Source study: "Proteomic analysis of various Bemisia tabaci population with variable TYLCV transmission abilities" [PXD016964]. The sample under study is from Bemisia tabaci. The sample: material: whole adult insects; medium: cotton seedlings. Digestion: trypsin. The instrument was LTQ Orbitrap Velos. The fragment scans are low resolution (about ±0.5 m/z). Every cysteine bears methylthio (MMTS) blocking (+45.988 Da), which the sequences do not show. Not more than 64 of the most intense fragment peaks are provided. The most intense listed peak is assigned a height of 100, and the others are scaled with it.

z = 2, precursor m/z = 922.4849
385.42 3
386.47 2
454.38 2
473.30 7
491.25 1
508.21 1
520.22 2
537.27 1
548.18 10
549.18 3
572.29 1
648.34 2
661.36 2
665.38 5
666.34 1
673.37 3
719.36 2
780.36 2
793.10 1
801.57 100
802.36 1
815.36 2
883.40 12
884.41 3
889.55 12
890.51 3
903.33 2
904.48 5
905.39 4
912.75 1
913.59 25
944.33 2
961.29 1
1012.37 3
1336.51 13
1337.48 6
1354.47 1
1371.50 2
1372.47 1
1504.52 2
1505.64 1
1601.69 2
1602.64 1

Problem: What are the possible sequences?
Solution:
#1 QNPPAPNLEPITVSPGGR (confidence 0.99)

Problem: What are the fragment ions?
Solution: y16++ 801.57, parent-H2O++ 913.59, y13 1336.51, y9 883.40, y5 473.30, y13 M+1 1337.48, y10 1012.37, y9 M+1 884.41, y7 673.37, b8-NH3 815.36, b9-NH3 944.33, b7 719.36, y6 572.29

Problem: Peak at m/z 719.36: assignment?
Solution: Peak at m/z 719.36, assigned b7: the first 7 residues (QNPPAPN), charge 1+.

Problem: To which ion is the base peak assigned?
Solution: m/z 801.57 is y16++: the last 16 residues (PPAPNLEPITVSPGGR), charge 2+.

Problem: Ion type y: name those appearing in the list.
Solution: y5, y6, y7, y9, y10, y13 and y16.

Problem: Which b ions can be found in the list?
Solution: b7.